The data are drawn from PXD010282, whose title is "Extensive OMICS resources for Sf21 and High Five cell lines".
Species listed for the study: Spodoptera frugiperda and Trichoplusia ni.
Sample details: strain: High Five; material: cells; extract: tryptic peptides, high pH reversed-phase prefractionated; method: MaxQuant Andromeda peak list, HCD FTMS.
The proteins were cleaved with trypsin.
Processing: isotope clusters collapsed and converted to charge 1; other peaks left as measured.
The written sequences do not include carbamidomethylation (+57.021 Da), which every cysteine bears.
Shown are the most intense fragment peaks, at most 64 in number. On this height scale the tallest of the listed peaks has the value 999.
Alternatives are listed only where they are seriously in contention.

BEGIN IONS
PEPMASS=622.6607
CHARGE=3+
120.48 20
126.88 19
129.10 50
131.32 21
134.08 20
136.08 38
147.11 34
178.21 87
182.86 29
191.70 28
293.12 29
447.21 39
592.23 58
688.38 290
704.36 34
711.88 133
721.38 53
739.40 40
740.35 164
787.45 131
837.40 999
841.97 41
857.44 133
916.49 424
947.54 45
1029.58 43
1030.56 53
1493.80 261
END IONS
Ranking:
- KPYWIVELPSEDYVK 90%
Modifications: none | Chemical formula: C90H132N18O25 | Calculated monoisotopic mass: 1864.9611 Da | Cleavages seen: 6 of 14 | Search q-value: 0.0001 | Protein: tRNA (guanine(10)-N(2))-methyltransferase TRMT11 (LOC113493410, A0A7E5VFX7) | Measured neutral mass: 1864.960 Da | Order not shown by the fragments: K1-I5, S10-V14
Peak assignments: 129.10 [y1-H2O]; 136.08 [immonium Y]; 147.11 [y1]; 447.21 [PYW internal]; 592.23 [PSEDY internal]; 688.38 [b5]; 740.35 [y6]; 787.45 [b6]; 837.40 [y7]; 916.49 [b7]; 1029.58 [b8]